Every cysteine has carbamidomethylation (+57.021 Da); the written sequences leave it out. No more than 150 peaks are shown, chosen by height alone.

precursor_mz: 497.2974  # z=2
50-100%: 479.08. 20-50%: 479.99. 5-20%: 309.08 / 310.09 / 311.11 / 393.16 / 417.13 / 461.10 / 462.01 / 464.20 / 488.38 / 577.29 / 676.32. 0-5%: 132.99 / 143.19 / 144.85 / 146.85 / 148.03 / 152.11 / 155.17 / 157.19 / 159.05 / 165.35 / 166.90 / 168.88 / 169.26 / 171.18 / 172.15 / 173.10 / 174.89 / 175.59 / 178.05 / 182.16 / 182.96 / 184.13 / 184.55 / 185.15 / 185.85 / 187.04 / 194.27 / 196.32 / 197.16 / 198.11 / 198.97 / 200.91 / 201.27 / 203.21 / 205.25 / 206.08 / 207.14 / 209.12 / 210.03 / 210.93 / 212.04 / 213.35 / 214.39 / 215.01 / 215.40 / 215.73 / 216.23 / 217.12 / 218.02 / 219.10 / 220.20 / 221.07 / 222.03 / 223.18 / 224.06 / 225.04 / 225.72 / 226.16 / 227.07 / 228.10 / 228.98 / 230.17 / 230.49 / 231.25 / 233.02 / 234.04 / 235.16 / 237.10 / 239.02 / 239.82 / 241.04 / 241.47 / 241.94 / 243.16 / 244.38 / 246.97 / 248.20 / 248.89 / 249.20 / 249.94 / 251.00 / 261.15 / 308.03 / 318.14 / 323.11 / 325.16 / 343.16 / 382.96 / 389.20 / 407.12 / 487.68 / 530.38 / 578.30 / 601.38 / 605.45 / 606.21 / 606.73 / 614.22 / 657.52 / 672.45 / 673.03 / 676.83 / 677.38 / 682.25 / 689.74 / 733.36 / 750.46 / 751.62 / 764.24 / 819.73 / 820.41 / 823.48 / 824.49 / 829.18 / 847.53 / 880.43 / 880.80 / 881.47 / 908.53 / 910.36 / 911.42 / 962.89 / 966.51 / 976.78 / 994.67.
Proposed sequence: IGFVIAAFR
Probability correct: 99%
Mods: none; Elemental formula: C49H76N12O10; Monoisotopic mass: 992.5807 Da; Bonds covered: 5 of 8; Order not fixed by the main ion series: I1-G2, A7-R9
Annotation:
b3 318.14
a4 389.20
y3 393.16
b4 417.13
y4 464.20
p-18(2+) 488.38
b5 530.38
y5 577.29
y5 13C 578.30
b6 601.38
y6 676.32
y7 823.48
y7 13C 824.49

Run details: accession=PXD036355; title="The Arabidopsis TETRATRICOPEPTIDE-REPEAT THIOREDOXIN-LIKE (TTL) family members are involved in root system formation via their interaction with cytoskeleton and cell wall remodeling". The sample is from Arabidopsis thaliana. Sample conditions: material: seedlings (2-week-old); extract: anti-GFP immunoprecipitate. The peptides come from proteins digested with trypsin. Data acquired on Orbitrap Fusion. Fragments were measured at unit resolution, so match them within 0.5 m/z.